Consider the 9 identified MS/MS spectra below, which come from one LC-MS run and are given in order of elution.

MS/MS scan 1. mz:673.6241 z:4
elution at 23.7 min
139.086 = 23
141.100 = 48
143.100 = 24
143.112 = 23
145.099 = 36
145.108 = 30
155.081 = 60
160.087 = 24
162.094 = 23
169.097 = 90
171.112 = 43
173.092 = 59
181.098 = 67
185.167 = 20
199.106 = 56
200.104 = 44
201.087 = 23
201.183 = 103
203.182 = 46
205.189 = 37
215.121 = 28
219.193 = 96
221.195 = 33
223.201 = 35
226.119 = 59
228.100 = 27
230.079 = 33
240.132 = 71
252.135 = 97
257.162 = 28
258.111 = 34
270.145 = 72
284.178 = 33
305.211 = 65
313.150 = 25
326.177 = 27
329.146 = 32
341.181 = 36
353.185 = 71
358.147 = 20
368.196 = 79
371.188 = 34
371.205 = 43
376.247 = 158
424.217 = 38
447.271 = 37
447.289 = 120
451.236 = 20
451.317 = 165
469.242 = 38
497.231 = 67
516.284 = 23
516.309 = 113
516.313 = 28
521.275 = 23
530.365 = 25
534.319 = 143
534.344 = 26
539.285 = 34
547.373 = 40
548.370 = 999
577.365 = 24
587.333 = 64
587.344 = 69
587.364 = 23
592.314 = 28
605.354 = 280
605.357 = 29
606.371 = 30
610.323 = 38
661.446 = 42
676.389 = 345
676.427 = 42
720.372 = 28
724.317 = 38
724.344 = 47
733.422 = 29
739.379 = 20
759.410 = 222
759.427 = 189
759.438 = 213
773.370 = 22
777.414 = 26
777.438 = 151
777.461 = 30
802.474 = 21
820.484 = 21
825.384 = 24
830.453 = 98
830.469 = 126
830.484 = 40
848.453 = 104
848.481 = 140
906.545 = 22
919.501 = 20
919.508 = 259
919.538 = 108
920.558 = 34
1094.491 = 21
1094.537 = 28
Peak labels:
ion	m/z
internal AP-CO	141.100
internal AT-H2O	155.081
internal AP	169.097
internal PT-CO	171.112
internal AT	173.092
internal PT-H2O	181.098
internal PT	199.106
internal AQ	200.104
internal AAP	240.132
internal APT-H2O	252.135
internal APT	270.145
tag ion	305.211
internal AQE	329.146
internal TAAP	341.181
b1	376.247
b2	447.289
y1	451.317
internal PAAQE	497.231
b3-H2O	516.309
b3	534.319
y2	548.370
b4-H2O	587.344
b4	605.357
y3	661.446
b5	676.389
b6-H2O	759.427
b6	777.438
a7	820.484
b7-H2O	830.469
b7	848.481
y6	906.545
b8	919.508
Best match: (+304.21)-AASAATAAPTATPAAQESGTIPK(+304.21) (99%)
Chemical formula: C102[13C]14H195N31[15N]2O39

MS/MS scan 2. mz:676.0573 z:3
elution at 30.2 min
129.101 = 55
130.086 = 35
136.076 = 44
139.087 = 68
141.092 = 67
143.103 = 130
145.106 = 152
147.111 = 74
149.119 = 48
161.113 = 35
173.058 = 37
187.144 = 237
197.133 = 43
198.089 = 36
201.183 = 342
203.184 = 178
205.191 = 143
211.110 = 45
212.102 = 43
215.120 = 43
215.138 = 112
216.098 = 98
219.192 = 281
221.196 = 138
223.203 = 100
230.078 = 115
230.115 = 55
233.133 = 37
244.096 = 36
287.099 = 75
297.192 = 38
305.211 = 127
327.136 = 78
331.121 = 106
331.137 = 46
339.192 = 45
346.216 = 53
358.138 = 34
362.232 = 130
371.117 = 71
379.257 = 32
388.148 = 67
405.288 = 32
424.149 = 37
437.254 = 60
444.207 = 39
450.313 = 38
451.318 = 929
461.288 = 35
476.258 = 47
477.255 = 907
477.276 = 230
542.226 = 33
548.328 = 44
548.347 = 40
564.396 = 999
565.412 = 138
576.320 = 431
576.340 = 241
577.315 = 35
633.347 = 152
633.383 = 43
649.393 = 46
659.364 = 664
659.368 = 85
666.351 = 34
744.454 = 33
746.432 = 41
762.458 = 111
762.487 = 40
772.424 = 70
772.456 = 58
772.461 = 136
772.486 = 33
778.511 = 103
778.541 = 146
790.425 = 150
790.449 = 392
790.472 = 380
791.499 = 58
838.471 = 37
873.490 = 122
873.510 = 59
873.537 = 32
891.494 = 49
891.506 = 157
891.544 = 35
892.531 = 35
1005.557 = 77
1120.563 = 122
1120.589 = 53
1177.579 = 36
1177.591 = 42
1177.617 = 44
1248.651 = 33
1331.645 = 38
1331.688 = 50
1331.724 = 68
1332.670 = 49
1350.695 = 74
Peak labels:
ion	m/z
internal GAT-H2O	212.102
internal GAT	230.115
internal NDG	287.099
tag ion	305.211
internal NDGA	358.138
b1	362.232
internal TNDG	388.148
internal ITND	444.207
y1	451.318
b2	477.255
a3	548.328
y2	564.396
b3	576.320
b4-H2O	659.368
b5-H2O	772.456
y4	778.541
b5	790.472
b6-H2O	873.490
b6	891.506
b7	1005.557
b8	1120.589
b9	1177.591
b10	1248.651
b11-H2O	1331.688
b11-NH3	1332.670
Best match: (+304.21)-GDVTITNDGATILK(+304.21) (99%)
Chemical formula: C74[13C]14H152N22[15N]2O29

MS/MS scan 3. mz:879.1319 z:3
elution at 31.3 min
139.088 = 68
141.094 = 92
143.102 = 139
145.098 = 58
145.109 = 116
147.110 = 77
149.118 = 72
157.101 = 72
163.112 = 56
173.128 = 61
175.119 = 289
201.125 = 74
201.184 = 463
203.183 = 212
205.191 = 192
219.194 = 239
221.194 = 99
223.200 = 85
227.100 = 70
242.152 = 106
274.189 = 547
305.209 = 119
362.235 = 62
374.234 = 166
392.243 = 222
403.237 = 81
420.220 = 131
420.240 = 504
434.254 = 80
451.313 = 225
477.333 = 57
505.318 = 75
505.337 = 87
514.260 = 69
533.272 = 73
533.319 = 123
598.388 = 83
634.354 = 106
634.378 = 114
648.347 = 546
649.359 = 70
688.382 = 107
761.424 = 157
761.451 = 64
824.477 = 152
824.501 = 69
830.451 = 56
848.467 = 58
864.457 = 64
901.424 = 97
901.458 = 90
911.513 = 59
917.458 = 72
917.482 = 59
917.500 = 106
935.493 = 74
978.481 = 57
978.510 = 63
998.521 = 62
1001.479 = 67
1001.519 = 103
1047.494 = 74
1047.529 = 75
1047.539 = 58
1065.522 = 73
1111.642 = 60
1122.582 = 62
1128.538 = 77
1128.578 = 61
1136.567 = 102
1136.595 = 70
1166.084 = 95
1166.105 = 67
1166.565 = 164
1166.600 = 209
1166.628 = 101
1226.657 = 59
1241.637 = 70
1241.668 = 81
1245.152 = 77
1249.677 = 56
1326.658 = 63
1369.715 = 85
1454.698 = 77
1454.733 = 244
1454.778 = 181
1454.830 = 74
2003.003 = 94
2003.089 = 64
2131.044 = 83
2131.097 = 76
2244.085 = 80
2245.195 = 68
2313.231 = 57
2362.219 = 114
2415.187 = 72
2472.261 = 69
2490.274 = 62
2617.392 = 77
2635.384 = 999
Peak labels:
ion	m/z
y1	175.119
y2	274.189
b1	392.243
y3	403.237
a2	477.333
b2	505.337
y4-H2O	514.260
b3	634.378
y5	688.382
b5	864.457
y7-NH3	901.424
b6	978.510
y17++	1001.519
b7-H2O	1047.529
b7	1065.522
y19++	1122.582
y9-NH3	1128.578
b8	1136.567
y10-NH3	1241.637
b9	1249.677
y11-NH3	1369.715
y18	2131.044
b18	2362.219
precursor	2635.384
Best match: (+304.21)-SLETENSALQLQVTEREEVR (99%)
Chemical formula: C103[13C]7H187N32[15N]O41
Looks chimeric with: (+304.21)-DIDISSPEFK(+304.21), 2+, precursor 879.98. Ions: y2 598.388, b5 848.467, y5 911.513, y7 1111.642, y8 1226.657

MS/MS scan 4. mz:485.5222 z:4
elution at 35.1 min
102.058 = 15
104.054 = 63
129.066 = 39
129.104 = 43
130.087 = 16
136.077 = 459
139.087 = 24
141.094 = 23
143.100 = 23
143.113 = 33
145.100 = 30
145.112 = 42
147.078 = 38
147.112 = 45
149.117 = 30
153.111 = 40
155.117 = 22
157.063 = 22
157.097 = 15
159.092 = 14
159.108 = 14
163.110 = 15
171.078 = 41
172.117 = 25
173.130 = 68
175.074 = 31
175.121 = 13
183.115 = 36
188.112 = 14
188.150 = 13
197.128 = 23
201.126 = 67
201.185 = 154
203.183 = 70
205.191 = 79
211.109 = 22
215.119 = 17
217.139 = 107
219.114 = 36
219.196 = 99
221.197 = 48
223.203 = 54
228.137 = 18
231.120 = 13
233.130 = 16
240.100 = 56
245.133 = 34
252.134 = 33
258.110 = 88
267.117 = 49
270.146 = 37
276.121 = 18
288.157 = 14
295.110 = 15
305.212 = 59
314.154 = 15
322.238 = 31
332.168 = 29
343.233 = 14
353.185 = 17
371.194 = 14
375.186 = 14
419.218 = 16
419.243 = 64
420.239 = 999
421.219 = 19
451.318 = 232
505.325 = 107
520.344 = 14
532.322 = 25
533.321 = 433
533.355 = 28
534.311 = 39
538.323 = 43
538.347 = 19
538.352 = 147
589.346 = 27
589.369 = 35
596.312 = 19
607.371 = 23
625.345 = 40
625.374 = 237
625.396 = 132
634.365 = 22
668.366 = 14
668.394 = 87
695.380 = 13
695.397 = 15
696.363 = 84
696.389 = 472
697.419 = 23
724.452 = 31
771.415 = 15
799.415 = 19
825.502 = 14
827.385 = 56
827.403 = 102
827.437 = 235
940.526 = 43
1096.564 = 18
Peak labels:
ion	m/z
imm M	104.054
imm Y	136.077
internal LS-CO	173.130
internal LS-H2O	183.115
internal LS	201.126
internal ML-CO	217.139
internal ML	245.133
internal SST-H2O	258.110
internal YM-CO	267.117
internal LSS-H2O	270.146
internal SST	276.121
internal LSS	288.157
internal YM	295.110
tag ion	305.212
internal MLS-H2O	314.154
internal MLS	332.168
internal SSTV	375.186
b1	420.239
y1	451.318
a2	505.325
y2-H2O	520.344
b2	533.321
y2	538.352
y3-H2O	607.371
y3	625.374
a3	668.394
b3	696.389
y4	724.452
y5	825.502
b4	827.437
b5	940.526
b7-H2O	1096.564
Best match: (+304.21)-DIYMLSSTVSSK(+304.21) (99%)
Chemical formula: C71[13C]14H143N19[15N]2O27S

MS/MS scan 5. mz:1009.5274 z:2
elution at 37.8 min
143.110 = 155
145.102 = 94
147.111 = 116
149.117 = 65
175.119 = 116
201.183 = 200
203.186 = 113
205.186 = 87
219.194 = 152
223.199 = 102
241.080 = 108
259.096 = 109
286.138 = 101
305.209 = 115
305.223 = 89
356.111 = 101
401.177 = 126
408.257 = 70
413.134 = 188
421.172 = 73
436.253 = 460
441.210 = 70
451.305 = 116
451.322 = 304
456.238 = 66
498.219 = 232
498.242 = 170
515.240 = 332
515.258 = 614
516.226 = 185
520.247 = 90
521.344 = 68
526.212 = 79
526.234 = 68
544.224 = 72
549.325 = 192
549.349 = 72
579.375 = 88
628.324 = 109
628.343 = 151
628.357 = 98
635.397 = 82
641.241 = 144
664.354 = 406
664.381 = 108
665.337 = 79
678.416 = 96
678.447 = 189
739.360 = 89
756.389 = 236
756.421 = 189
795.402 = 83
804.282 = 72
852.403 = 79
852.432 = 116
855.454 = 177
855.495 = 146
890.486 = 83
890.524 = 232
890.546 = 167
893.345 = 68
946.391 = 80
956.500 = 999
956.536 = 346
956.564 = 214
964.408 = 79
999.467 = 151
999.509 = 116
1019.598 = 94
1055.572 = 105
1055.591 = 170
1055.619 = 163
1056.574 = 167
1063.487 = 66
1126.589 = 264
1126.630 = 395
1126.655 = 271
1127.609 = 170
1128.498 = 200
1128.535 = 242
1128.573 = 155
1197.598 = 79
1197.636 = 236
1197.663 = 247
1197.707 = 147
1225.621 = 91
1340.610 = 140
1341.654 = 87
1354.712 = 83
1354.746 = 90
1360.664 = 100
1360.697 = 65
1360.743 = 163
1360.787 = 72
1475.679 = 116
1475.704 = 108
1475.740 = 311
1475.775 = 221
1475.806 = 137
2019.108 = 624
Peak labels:
ion	m/z
a1	408.257
b1	436.253
y1	451.322
a2	521.344
y2	579.375
b3	664.354
y3	678.447
b4	795.402
b5	852.432
y5	890.524
b6	999.509
b7	1128.535
b9	1340.610
y9	1354.712
Best match: (+304.21)-MIDMGFEPDVQK(+304.21) (99%)
Chemical formula: C75[13C]14H144N20[15N]2O26S2

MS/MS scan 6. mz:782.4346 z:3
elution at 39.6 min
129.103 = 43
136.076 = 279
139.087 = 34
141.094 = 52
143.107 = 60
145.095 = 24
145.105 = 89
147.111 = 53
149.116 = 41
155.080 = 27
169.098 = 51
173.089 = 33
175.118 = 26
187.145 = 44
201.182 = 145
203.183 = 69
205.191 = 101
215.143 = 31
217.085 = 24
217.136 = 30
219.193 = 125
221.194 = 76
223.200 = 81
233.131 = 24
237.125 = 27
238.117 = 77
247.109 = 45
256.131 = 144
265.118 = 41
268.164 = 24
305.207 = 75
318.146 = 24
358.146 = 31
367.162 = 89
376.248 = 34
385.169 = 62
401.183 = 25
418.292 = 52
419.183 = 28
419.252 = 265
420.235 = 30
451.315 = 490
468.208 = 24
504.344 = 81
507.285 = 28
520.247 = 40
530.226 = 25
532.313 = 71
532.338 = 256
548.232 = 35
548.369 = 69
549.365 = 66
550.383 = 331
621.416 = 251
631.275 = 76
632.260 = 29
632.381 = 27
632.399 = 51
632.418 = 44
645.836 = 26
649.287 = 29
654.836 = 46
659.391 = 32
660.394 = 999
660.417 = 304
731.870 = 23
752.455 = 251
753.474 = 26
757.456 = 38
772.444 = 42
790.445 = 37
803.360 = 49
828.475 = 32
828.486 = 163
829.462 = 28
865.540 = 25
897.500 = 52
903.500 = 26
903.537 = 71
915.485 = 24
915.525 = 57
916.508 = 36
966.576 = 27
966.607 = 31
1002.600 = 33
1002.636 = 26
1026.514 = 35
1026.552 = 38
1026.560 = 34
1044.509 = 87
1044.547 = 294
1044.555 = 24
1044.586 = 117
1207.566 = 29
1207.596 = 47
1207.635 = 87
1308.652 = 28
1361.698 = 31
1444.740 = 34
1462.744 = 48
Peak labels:
ion	m/z
imm Y	136.076
internal TA-CO	145.095
internal TA-H2O	155.080
internal PA	169.098
internal TA	173.089
internal YT	265.118
internal PASE	385.169
b1	419.252
y1	451.315
a2	504.344
b2	532.338
internal PASEY	548.232
y2	550.383
y3	621.416
a3	632.399
b3	660.394
y4	752.455
b4	757.456
b5	828.486
y5	865.540
b6-H2O	897.500
b6	915.525
y6	966.607
b7-H2O	1026.552
b7	1044.555
b8	1207.635
b9	1308.652
b10-H2O	1361.698
b11-H2O	1462.744
Best match: (+304.21)-NLQPASEYTATLMAVK(+304.21) (99%)
Chemical formula: C90[13C]14H173N25[15N]2O31S

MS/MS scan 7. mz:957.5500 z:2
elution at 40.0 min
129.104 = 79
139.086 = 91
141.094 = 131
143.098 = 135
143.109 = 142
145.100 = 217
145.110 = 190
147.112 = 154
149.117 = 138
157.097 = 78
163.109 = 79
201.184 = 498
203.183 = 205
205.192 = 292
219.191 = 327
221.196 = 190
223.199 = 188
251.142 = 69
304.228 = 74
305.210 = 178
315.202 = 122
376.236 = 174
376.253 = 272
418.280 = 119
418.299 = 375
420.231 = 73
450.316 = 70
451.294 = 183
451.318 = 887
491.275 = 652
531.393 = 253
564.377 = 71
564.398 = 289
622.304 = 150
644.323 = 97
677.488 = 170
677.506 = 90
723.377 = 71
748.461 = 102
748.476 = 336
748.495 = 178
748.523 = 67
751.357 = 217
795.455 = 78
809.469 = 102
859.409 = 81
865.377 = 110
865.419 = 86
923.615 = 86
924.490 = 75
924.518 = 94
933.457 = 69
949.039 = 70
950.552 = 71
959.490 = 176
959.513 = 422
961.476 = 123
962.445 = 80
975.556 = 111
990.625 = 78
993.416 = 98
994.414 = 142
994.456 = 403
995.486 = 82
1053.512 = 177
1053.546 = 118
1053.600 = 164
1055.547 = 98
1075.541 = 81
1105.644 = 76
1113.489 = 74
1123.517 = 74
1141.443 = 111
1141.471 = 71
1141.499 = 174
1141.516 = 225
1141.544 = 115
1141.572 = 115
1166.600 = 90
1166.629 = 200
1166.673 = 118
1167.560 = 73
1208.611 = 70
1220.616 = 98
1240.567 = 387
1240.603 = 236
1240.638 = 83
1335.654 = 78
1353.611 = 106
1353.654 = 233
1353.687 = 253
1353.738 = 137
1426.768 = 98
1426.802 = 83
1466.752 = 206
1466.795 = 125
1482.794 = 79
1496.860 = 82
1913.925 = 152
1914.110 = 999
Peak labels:
ion	m/z
b1	418.299
y1	451.318
y2	564.398
y4	748.495
b4	809.469
b5	924.490
precursor-NH3++	949.039
y6	990.625
b6	1053.546
y7	1105.644
b7	1166.629
precursor	1914.110
Best match: (+304.21)-LIYDDEIPSLK(+304.21) (90%)
Chemical formula: C74[13C]14H144N18[15N]2O26

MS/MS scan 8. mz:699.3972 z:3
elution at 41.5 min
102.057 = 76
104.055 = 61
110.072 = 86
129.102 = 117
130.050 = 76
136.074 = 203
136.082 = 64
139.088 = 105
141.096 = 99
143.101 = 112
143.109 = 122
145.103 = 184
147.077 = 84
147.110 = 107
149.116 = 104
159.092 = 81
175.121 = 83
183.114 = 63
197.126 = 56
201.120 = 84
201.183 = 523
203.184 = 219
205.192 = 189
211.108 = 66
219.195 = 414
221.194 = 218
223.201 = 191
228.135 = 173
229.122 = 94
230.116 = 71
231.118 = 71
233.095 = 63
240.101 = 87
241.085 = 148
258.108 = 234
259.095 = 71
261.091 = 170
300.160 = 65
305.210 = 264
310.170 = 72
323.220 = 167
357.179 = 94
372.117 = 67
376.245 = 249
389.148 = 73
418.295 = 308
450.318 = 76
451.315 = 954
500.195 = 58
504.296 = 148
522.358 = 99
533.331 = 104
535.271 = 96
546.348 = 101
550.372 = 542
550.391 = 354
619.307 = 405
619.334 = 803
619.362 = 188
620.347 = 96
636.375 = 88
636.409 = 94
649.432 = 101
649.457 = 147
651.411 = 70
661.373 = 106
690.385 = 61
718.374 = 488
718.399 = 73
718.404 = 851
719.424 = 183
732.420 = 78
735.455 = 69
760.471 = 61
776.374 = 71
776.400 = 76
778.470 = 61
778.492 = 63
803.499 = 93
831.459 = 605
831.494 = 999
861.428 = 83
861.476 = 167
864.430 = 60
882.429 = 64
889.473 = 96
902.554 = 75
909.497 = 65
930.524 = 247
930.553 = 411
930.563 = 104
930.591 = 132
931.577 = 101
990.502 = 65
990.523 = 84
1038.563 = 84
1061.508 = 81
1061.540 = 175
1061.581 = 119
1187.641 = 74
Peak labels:
ion	m/z
imm M	104.055
tag ion	305.210
internal VQE	357.179
b1	376.245
internal QEM	389.148
y1	451.315
y2	550.391
b3	619.334
y3	649.457
b4	718.404
y4	778.492
b5	831.494
a6	902.554
b6	930.553
y6	1038.563
b8	1187.641
Best match: (+304.21)-AQDVLVQEMEVVK(+304.21) (99%)
Chemical formula: C78[13C]14H158N22[15N]2O28S

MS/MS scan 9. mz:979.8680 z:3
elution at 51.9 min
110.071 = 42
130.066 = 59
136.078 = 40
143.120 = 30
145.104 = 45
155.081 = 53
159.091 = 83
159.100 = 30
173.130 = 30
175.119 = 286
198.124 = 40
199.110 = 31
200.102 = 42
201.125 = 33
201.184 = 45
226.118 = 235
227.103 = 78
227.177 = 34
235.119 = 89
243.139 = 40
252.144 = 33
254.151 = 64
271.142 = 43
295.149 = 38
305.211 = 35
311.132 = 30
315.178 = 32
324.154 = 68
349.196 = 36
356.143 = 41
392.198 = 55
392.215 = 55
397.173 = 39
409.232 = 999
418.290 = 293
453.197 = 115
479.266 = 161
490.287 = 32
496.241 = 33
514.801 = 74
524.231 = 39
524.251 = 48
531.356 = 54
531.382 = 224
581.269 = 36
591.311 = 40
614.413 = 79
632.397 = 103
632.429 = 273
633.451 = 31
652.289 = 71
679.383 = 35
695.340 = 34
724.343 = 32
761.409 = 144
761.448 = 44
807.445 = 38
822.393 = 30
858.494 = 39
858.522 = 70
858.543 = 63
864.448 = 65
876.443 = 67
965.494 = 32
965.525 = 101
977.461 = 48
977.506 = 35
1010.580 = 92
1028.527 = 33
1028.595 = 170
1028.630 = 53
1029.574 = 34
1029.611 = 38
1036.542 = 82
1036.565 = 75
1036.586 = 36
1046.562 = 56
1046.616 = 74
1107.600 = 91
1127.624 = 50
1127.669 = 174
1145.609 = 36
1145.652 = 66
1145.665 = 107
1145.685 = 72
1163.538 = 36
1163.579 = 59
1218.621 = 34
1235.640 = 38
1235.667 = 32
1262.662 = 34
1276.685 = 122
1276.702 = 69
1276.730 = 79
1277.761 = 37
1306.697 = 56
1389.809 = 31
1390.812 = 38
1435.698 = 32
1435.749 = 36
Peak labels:
ion	m/z
imm H	110.071
internal TV-CO	173.130
y1	175.119
internal TP	199.110
internal AQ	200.102
internal TV	201.125
internal PE	227.103
internal LL	227.177
internal PH	235.119
internal AQA	271.142
y2-NH3	295.149
tag ion	305.211
y3-NH3	392.198
y3	409.232
b1	418.290
y4	524.251
b2	531.382
b3-H2O	614.413
b3	632.429
y7	807.445
b5	858.522
y9	965.525
b7-H2O	1028.595
y10	1036.542
b7	1046.616
y11	1107.600
b8-H2O	1127.669
b8	1145.665
y12-NH3	1218.621
y12	1235.640
b9	1276.702
y13	1306.697
b10	1389.809
b10 iso1	1390.812
y14	1435.749
Best match: (+304.21)-LITPESTVMLLEAQAATGGIIDPHR (99%)
Chemical formula: C122[13C]7H217N34[15N]O40S

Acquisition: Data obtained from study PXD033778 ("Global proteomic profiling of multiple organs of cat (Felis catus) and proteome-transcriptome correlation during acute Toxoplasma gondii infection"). Origin (species): Felis catus. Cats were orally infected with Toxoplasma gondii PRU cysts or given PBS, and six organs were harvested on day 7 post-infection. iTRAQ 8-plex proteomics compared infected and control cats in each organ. The sample: time: 7 days post-infection. Digestion was done with trypsin. Recorded on TripleTOF 5600.